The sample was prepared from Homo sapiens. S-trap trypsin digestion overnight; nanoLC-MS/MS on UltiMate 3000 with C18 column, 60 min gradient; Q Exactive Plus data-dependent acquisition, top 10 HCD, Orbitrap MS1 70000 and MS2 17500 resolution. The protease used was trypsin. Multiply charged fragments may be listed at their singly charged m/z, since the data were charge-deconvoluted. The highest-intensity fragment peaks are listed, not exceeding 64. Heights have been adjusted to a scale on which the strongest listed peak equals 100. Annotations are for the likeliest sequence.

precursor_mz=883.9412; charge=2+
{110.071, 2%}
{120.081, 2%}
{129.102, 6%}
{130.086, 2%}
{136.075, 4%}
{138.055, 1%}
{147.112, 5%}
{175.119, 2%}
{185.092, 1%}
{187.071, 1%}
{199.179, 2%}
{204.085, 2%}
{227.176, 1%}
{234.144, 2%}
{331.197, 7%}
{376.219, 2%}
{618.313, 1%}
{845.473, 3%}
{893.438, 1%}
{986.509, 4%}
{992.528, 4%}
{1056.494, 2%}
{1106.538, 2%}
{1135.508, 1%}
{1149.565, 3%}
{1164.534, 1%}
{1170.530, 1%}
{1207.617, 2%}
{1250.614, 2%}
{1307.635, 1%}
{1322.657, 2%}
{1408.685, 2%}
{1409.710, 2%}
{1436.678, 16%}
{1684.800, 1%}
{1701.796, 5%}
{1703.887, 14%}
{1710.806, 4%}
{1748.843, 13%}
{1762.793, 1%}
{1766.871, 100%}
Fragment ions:
- y1, 147.112
- y2, 234.144
- y3, 331.197
- y6, 618.313
- b8, 986.509
- b9, 1149.565
- b10, 1250.614
- b11, 1307.635
- b12, 1436.678
- y1-H2O, 129.102
- y1-NH3, 130.086
- a12, 1408.685
- precursor, 1766.871
- internal VLY, 376.219
- immonium Y, 136.075
Proposed peptide: RVLYAYGYYTGEPSK
Assignment confidence: firm, 99%
Formula: C83H119N19O24
Calculated monoisotopic mass: 1765.8675 Da
Precursor mass error: +0.2 ppm
Matched intensity: 68%
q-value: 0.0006
From protein: Glutathione S-transferase 3, mitochondrial (MGST3, O14880)
Location: 97-111
Taxon: Homo sapiens
Order not shown by the fragments: R1-Y8